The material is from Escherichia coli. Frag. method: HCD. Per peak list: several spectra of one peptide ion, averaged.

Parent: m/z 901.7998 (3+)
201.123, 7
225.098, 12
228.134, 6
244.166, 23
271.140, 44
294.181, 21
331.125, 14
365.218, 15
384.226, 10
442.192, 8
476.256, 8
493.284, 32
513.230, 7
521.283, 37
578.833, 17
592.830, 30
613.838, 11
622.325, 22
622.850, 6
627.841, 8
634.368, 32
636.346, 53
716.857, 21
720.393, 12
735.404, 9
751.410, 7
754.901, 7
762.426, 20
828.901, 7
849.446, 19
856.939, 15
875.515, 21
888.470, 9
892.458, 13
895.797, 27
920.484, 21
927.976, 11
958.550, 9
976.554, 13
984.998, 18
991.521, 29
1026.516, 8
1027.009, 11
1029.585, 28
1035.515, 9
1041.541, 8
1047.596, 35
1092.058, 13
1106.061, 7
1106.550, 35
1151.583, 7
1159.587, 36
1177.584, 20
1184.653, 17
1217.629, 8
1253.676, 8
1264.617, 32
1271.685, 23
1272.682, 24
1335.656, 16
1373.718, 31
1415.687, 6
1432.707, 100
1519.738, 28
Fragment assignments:
internal HS: 225.10
internal NI: 228.13
b3: 271.14
y2: 294.18
y3: 365.22
b4: 384.23
internal PASAD: 442.19
a5: 493.28
internal PASADA: 513.23
b5: 521.28
b11 2+: 592.83
y5: 622.33
b6: 634.37
b12 2+: 636.35
y14 2+: 716.86
b14 2+: 720.39
y6: 735.40
b15-H2O 2+: 754.90
b7: 762.43
y16 2+: 828.90
y7: 849.45
b17 2+: 856.94
b8: 875.52
b18 2+: 892.46
p-H2O 3+: 895.80
y8: 920.48
b19 2+: 927.98
b9-H2O: 958.55
b9: 976.55
b20 2+: 985.00
y9: 991.52
y20-H2O 2+: 1026.52
y20-NH3 2+: 1027.01
b10-H2O: 1029.59
y20 2+: 1035.52
b21 2+: 1041.54
b10: 1047.60
y21 2+: 1092.06
b22 2+: 1106.06
y10: 1106.55
y22-H2O 2+: 1151.58
y11: 1177.58
b11: 1184.65
b12-H2O: 1253.68
y12: 1264.62
b12: 1271.69
b12 M+1: 1272.68
y13: 1335.66
y14-NH3: 1415.69
y14: 1432.71
y15: 1519.74
Top candidate: AAQLHIQITAHSPASADAANIEQAFK
Confidence: confident
PTMs: none
Chemical formula: C118H187N35O38
Share of listed intensity explained: 85%
Bond coverage: 22 of 25
Order taken from the database: A1-Q3, F25-K26